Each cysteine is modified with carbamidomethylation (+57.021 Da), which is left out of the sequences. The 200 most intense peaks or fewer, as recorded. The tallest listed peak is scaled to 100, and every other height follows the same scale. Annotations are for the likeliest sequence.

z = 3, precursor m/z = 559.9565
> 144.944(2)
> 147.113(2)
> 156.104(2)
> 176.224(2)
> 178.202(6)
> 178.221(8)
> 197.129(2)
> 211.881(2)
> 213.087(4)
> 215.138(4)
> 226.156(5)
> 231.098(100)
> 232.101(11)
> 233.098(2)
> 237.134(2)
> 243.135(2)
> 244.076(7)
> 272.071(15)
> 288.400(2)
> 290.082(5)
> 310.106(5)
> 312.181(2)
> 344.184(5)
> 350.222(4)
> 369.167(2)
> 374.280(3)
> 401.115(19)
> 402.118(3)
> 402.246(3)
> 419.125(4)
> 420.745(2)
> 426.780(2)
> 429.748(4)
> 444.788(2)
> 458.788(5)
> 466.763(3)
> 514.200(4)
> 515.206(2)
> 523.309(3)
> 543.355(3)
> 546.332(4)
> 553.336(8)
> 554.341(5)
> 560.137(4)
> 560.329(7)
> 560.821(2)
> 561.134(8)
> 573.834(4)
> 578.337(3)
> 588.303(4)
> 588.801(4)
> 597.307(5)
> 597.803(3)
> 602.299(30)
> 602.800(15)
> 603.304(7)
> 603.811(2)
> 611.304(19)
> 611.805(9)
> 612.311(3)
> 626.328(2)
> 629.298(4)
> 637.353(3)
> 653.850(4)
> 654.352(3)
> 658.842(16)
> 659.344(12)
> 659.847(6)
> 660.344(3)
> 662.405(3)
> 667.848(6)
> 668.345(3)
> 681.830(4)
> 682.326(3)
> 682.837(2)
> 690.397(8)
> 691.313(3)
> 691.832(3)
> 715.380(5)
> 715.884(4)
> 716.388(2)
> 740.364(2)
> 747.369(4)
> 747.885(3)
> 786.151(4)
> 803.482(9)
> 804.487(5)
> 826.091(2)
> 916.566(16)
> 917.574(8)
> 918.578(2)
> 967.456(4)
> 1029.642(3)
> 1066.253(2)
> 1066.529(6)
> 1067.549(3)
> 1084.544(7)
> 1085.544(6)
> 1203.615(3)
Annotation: 231.098 y_2 +PD | 344.184 y_3 +L | 573.834 y_10++ | 290.082 b_2 +EC | 419.125 b_3 +E | 1084.544 b_9 | 611.304 b_10++ +H | 667.848 b_11++ +L | 213.087 y_2-H2O | 272.071 b_2-H2O | 401.115 b_3-H2O | 514.200 b_4-H2O | 967.456 b_8-H2O | 1066.529 b_9-H2O | 602.299 b_10-H2O++ | 658.842 b_11-H2O++ | 715.380 b_12-H2O++ | 215.138 internal EL-CO | 226.156 internal PK | 237.134 internal VH | 243.135 internal EL | 350.222 internal VHL | 553.336 internal PKIDV | 690.397 internal PKIDVH | 232.101 y_2 isotope | 402.118 b_3-H2O isotope | 515.206 b_4-H2O isotope | 554.341 internal PKIDV isotope | 602.800 b_10-H2O++ isotope | 603.304 b_10-H2O++ 2nd isotope | 603.811 b_10-H2O++ 3rd isotope | 611.805 b_10++ isotope | 612.311 b_10++ 2nd isotope | 659.344 b_11-H2O++ isotope | 659.847 b_11-H2O++ 2nd isotope | 660.344 b_11-H2O++ 3rd isotope | 668.345 b_11++ isotope | 715.884 b_12-H2O++ isotope | 716.388 b_12-H2O++ 2nd isotope | 1085.544 b_9 isotope
What it could be:
1) ECELPKIDVHLLPD (prob. 0.99)
Modifications: only the fixed ones; Calculated mass: 1676.8444 Da; Precursor mass error: +2.0 ppm; Share of listed intensity explained: 63%; Bonds covered: 7 of 13; Stretches of unproven order: E1-C2, P5-V9, P13-D14

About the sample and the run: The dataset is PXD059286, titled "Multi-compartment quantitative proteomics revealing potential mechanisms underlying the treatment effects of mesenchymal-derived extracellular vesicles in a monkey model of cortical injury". Organism: Macaca mulatta. Sample conditions: material: depleted plasma; health: cortical injury of primary motor cortex; time: 14 days after injury (before second infusion). The digesting enzyme was trypsin. These are HCD spectra acquired on Orbitrap Fusion Lumos.